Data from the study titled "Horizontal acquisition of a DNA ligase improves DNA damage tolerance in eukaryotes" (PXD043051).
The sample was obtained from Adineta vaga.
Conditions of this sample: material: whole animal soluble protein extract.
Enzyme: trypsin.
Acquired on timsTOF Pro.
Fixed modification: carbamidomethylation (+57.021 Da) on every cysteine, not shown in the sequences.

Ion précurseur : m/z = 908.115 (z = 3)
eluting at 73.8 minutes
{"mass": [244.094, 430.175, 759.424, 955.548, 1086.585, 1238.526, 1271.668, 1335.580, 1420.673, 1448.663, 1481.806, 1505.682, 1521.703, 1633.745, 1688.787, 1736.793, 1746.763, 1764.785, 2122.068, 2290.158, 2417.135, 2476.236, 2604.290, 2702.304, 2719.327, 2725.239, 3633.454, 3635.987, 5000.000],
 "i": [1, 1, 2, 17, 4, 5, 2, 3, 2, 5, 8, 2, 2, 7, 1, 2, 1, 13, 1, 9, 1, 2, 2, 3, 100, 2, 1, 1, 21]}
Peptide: EEWPSHKSEMPLGQMPVLEVDGVK (60%)
Labelled peaks:
759.424: y7
955.548: y9
1086.585: y10
1271.668: y12
1481.806: y14